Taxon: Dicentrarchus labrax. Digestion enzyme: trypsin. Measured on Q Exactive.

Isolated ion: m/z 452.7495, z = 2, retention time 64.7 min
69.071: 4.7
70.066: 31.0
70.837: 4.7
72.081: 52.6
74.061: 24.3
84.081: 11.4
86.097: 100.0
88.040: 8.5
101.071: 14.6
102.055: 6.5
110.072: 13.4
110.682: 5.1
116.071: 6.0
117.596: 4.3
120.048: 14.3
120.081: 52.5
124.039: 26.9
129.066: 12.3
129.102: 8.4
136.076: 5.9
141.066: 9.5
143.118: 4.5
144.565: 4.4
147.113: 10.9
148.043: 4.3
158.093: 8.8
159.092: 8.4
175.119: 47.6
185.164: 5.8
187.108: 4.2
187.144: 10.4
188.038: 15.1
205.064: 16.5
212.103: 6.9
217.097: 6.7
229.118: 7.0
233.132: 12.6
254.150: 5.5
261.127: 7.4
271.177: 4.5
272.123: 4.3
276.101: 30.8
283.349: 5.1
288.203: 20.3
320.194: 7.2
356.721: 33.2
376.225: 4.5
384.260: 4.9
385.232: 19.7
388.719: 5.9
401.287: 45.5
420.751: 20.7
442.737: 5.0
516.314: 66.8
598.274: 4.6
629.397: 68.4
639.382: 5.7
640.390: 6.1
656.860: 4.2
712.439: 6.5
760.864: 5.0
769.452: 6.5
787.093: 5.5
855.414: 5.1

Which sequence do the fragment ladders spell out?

A precursor at m/z 452.7495 with charge 2+ means a neutral mass of 903.484 Da.

The y series is read from the C-terminus and starts from water plus a proton (19.018):
y1 175.119: +156.101 = R
y2 288.203: +113.084 = L/I
y3 401.287: +113.084 = L/I
y4 516.314: +115.027 = D
y5 629.397: +113.083 = L/I
End of the y ladder to MH+: 275.09 = a mass that would fit M(+15.99) + Q

The b ions, taken from the N-terminus, build up from a proton (1.007):
b? 129.066: +128.059 = a mass that would fit Q, or A + G
b? 276.101: +147.035 = M(+15.99)

Partial sequence: [128.059]M[Oxidation]LDLLR. Read L as L or I.

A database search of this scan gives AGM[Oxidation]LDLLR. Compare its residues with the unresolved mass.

128.059 Da is AG, whose residues add up to 128.059.
Its calculated mass is 903.485 Da, and the precursor gives 903.484.

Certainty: secure, 99%
Assigned peaks:
175.12,y1+
288.20,y2+
401.29,y3+
516.31,y4+
629.40,y5+
388.72,y6++
129.07,b2+
276.10,b3+
158.09,y1-NH3+
271.18,y2-NH3+
384.26,y3-NH3+
712.44,y6-CH4SO+
356.72,y6-CH4SO++
769.45,y7-CH4SO+
212.10,b3-CH4SO+
101.07,a2+
420.75,p-CH4SO++
205.06,internal GM[Oxidation]
229.12,internal LD
233.13,internal M[Oxidation]L-CO
261.13,internal M[Oxidation]L
86.10,imm. L/I
88.04,imm. D